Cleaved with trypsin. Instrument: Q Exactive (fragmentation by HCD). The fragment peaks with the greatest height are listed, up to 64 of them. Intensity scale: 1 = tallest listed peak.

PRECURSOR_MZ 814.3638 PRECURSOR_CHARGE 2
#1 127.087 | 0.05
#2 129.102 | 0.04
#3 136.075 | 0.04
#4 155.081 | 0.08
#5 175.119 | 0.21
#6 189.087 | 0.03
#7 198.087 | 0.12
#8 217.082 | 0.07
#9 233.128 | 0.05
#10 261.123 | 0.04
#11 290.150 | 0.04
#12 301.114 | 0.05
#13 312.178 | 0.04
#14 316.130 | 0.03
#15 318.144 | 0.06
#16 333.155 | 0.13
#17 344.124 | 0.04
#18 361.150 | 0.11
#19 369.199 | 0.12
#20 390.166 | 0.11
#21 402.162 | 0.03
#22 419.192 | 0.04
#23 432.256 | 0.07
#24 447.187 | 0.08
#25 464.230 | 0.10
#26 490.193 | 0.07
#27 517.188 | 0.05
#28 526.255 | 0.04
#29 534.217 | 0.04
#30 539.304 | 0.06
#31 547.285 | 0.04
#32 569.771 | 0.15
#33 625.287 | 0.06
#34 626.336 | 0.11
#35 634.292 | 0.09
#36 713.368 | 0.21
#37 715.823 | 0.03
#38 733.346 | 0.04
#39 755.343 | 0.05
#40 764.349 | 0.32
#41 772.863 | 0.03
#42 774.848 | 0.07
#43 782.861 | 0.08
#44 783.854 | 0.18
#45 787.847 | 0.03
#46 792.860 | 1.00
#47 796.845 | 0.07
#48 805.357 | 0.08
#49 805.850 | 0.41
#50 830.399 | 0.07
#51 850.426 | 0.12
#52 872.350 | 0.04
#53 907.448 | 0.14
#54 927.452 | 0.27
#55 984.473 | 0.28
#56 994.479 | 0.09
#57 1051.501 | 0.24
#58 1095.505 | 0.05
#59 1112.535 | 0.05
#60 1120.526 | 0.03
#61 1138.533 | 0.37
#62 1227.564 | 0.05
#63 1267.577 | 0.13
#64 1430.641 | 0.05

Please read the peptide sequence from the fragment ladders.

The precursor has m/z 814.3638 and charge 2+, which gives a neutral mass of 1626.713 Da.

y ladder, starting at 19.018 for water plus a proton, read from the C-terminus:
y1 175.119: +156.101 = R
y2 312.178: +137.059 = H
y3 369.199: +57.021 = G
y5 539.304: +170.105 = possibly A + V, or G + L/I
y6 626.336: +87.032 = S
y7 713.368: +87.032 = S
y8 850.426: +137.058 = H
y9 907.448: +57.022 = G
y10 994.479: +87.031 = S
y11 1051.501: +57.022 = G
y12 1138.533: +87.032 = S
y13 1267.577: +129.044 = E
y14 1430.641: +163.064 = Y
Remainder from the last y ion to MH+: 197.08 = a gap of unknown composition

The b-ion series, read from the N-terminus, with a start of 1.007 (one proton):
b 198.087: +197.080 = a gap of unknown composition
b 361.150: +163.063 = Y
b 490.193: +129.043 = E

What the steps support is [gap 197.080]YESGSGHSS[gap 170.105]GHR; they leave the rest open.

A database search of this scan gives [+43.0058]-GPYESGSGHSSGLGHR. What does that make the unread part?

197.080: [+43.0058]-GP, 197.080 by calculation
170.105: GL, 170.106 by calculation
The peptide's calculated mass is 1626.713 Da.

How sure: 0.85
Marked peaks:
136.075 → immonium Y
175.119 → y1
189.087 → internal ES-CO
198.087 → b2
217.082 → internal ES
233.128 → internal PY-CO
261.123 → internal PY
312.178 → y2
333.155 → a3
361.150 → b3
369.199 → y3
390.166 → internal PYE
490.193 → b4
526.255 → y11²⁺
534.217 → internal PYESG
539.304 → y5
569.771 → y12²⁺
625.287 → y13-H2O²⁺
626.336 → y6
634.292 → y13²⁺
713.368 → y7
715.823 → y14²⁺
755.343 → y15-H2O²⁺
764.349 → y15²⁺
805.357 → p-H2O²⁺
805.850 → p-NH3²⁺
850.426 → y8
907.448 → y9
994.479 → y10
1051.501 → y11
1120.526 → y12-H2O
1138.533 → y12
1267.577 → y13
1430.641 → y14